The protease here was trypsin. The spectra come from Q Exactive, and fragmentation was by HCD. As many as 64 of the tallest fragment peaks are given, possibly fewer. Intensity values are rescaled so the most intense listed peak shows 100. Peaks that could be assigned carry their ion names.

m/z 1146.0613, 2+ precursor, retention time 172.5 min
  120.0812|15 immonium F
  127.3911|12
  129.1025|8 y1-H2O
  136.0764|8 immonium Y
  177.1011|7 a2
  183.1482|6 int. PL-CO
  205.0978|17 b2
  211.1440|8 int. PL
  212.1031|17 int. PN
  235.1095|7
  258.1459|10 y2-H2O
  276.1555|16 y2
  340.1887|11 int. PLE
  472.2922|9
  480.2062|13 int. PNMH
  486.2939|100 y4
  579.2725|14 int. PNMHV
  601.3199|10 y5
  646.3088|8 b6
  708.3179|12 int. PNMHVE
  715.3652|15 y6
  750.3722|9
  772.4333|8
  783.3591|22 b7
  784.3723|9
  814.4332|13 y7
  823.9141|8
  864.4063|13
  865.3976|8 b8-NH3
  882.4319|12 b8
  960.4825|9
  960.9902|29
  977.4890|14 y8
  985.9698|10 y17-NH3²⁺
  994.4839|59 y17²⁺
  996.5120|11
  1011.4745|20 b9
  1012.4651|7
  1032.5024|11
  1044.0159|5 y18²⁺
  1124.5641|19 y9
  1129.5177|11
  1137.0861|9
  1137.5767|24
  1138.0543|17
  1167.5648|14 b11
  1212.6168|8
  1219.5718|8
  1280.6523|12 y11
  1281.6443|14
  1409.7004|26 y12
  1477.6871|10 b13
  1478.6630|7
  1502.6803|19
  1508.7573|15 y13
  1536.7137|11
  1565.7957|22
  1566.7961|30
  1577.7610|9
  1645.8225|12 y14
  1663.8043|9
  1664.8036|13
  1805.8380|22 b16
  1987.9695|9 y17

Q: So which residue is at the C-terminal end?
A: It is lysine (K).

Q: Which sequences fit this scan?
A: GFVPNMHVEGVFYVNDPLEK - 99%

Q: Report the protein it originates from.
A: RNA-splicing ligase RtcB homolog (RTCB, F1NYI3, Gallus gallus), residues 25 to 44.